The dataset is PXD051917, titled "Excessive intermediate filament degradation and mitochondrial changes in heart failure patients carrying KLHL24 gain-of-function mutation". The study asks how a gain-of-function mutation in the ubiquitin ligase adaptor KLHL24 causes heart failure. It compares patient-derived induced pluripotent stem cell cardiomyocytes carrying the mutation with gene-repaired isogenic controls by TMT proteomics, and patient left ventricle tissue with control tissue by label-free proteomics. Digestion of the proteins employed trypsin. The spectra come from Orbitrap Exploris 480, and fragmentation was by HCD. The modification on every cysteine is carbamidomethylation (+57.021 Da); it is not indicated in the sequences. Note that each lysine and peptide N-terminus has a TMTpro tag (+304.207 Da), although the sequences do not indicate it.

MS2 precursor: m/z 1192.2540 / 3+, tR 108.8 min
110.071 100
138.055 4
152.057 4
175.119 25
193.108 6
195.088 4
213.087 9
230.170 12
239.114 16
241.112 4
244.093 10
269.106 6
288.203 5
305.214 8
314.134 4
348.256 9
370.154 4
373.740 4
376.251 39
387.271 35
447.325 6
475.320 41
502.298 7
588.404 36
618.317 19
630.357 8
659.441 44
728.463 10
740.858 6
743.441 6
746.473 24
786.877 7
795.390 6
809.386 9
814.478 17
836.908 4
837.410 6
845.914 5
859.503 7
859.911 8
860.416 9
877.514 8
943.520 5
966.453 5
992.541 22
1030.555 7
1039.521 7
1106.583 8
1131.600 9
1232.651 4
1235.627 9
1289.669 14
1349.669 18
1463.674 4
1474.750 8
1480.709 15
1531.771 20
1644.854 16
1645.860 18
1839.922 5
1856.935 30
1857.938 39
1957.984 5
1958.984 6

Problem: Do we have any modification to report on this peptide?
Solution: The answer is no.

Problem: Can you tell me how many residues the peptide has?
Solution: A total of 31 residues.

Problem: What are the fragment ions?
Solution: immonium H 110.071; b4 659.441; b2 475.320; b1 376.251; y18 13C 1857.938; b3 588.404; y3 387.271; y18 1856.935; y1 175.119; b5 746.473; b7 992.541; y15 1531.771; y16 13C 1645.860; b10 1349.669; y7 814.478; y16 1644.854; int(HT) 239.114; b11 1480.709; y12 1289.669; int(NE) 244.093; b5-18 728.463; int(PD) 213.087; y10 1131.600; b12(2+) 809.386; b13(2+) 13C 860.416; a1 348.256; b9 1235.627; y5 630.357; intact tag 305.214; b6 877.514; y14 1474.750; b8 1106.583; b13(2+) 859.911; y9 1030.555; y4 502.298; b6-18 859.503; y19 13C 1958.984; int(MH) 269.106; a2 447.325; y6 743.441; y8 943.520; y19 1957.984; y18-17 1839.922; y2 288.203; int(MH-28) 241.112; y11 1232.651; b11-17 1463.674; int(TPD) 314.134; int(MHT) 370.154

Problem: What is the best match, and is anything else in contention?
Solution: AVLASMDNENMHTPDIGGQGTTSEAIQDVIR (confidence 99%)

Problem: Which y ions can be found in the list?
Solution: y1, y2, y3, y4, y5, y6, y7, y8, y9, y10, y11, y12, y14, y15, y16, y18 and y19.